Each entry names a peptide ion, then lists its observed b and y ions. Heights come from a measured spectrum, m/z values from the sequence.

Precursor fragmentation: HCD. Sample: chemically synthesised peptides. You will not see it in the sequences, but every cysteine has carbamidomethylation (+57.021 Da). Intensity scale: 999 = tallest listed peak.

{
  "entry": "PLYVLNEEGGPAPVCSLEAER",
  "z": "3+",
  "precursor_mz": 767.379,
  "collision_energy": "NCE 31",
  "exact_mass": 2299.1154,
  "ms2": {"175.119": [999, "y1"],"211.144": [97, "b2"],"304.162": [74, "y2"],"374.207": [207, "b3"],"375.199": [153, "y3"],"473.276": [144, "b4"],"482.232": [17, "y8++"],"504.241": [97, "y4"],"530.758": [421, "y9++"],"586.360": [88, "b5"],"614.803": [20, "y11++"],"617.325": [64, "y5"],"700.403": [17, "b6"],"704.357": [210, "y6"],"829.445": [69, "b7"],"864.388": [484, "y7"],"963.456": [236, "y8"],"1060.509": [619, "y9"],"1072.531": [163, "b10"],"1131.546": [5, "y10"],"1228.599": [63, "y11"],"1240.621": [132, "b12"],"1337.674": [74, "b13"],"1342.642": [43, "y13"],"1471.685": [12, "y14"]}
}

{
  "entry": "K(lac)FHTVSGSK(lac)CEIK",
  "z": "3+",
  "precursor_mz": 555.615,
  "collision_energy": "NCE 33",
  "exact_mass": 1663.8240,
  "ms2": {"147.113": [891, "y1"],"243.129": [113, "b3++"],"260.197": [631, "y2"],"293.653": [316, "b4++"],"343.187": [46, "b5++"],"348.192": [105, "b2"],"386.703": [215, "b6++"],"389.239": [203, "y3"],"415.214": [85, "b7++"],"447.223": [178, "y7++"],"458.730": [42, "b8++"],"485.251": [999, "b3"],"558.788": [45, "b9++"],"586.298": [974, "b4"],"685.367": [440, "b5"],"772.399": [207, "b6"],"829.420": [216, "b7"],"893.440": [630, "y7"],"916.452": [293, "b8"],"1116.568": [102, "b9"]}
}

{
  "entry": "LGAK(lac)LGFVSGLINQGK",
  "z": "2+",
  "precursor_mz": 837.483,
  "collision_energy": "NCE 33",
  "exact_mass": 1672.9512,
  "ms2": {"147.113": [93, "y1"],"171.113": [177, "b2"],"204.134": [146, "y2"],"242.150": [160, "b3"],"332.193": [183, "y3"],"442.266": [620, "b4"],"446.236": [696, "y4"],"555.350": [84, "b5"],"559.320": [312, "y5"],"672.404": [43, "y6"],"729.425": [293, "y7"],"759.440": [42, "b7"],"816.457": [615, "y8"],"915.526": [394, "y9"],"1002.562": [45, "b10"],"1062.594": [214, "y10"],"1119.616": [999, "y11"],"1232.700": [563, "y12"]}
}

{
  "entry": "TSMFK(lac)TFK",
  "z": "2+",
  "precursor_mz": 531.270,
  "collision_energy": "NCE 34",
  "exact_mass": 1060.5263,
  "ms2": {"147.113": [381, "y1"],"189.087": [357, "b2"],"294.181": [227, "y2"],"395.229": [452, "y3"],"595.345": [427, "y4"],"742.413": [999, "y5"],"873.454": [770, "y6"],"960.486": [391, "y7"]}
}

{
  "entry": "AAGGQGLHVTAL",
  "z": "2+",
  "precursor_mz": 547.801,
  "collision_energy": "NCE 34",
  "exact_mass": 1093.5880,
  "ms2": {"132.102": [509, "y1"],"143.081": [999, "b2"],"200.103": [183, "b3"],"203.139": [413, "y2"],"257.124": [108, "b4"],"304.187": [56, "y3"],"346.677": [32, "b8++"],"385.183": [53, "b5"],"396.212": [31, "b9++"],"446.735": [36, "b10++"],"540.314": [349, "y5"],"555.289": [30, "b7"],"653.398": [21, "y6"],"692.347": [240, "b8"],"710.420": [267, "y7"],"791.416": [174, "b9"],"838.478": [56, "y8"],"892.464": [272, "b10"],"895.500": [139, "y9"],"952.521": [750, "y10"],"963.501": [84, "b11"],"1023.558": [100, "y11"]}
}